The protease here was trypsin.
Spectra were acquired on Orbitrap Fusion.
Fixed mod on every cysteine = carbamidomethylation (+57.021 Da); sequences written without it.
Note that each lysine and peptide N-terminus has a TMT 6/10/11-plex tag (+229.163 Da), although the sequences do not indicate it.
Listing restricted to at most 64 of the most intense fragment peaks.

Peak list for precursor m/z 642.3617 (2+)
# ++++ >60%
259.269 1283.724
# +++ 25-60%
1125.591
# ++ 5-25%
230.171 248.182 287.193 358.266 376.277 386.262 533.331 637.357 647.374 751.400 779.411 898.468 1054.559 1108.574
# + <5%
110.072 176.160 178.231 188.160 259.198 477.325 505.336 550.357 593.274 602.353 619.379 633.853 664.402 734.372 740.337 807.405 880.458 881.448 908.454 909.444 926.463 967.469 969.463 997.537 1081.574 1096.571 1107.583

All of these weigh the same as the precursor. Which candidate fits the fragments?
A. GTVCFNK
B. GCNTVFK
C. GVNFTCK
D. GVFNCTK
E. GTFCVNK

The answer is D.

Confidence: 99%
Identified fragments: 376.277 (y1 +K); 477.325 (y2 +T); 637.357 (y3 +C); 751.400 (y4 +N); 898.468 (y5 +F); 997.537 (y6 +V); 287.193 (b1 +G); 386.262 (b2 +V); 533.331 (b3 +F); 647.374 (b4 +N); 807.405 (b5 +C); 908.454 (b6 +T); 734.372 (y4-NH3); 880.458 (y5-H2O); 881.448 (y5-NH3); 259.198 (a1); 358.266 (a2); 505.336 (a3); 619.379 (a4); 779.411 (a5); 633.853 (prec-NH3++); 1283.724 (prec); 230.171 (tag ion)